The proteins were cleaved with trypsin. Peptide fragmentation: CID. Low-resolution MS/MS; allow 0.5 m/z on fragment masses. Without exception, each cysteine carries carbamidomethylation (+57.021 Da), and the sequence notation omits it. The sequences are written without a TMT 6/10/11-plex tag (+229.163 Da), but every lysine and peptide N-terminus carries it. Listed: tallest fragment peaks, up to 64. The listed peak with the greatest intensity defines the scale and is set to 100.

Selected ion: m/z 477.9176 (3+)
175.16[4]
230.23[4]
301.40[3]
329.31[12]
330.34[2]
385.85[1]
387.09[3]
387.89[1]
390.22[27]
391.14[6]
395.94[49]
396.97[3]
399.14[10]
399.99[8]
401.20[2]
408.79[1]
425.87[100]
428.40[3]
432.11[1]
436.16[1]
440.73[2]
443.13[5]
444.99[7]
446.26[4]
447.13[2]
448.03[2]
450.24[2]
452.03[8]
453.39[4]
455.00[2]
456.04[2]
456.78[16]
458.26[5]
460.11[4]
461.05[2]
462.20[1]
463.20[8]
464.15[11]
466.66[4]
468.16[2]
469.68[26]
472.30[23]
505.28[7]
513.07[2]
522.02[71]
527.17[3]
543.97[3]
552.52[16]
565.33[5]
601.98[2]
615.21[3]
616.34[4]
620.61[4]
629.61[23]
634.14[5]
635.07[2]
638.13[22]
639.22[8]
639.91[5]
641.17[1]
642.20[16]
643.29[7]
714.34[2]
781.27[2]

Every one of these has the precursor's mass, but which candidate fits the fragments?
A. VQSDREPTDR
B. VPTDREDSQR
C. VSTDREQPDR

Choice B, VPTDREDSQR. Matched b and y ions per candidate: 9 for A, 16 for B and 7 for C.

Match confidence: very strong, 99%
Fragment annotation:
175.16 → y1+ +R
390.22 → y3+ +SQ
505.28 → y4+ +D
395.94 → y6++ +RE
453.39 → y7++ +D
552.52 → y9++ +PT
329.31 → b1+ +V
642.20 → b4+ +PTD
464.15 → b6++ +RE
522.02 → b7++ +D
565.33 → b8++ +S
629.61 → b9++ +Q
472.30 → precursor-H2O+++
391.14 → y3+ 13C
643.29 → b4+ 13C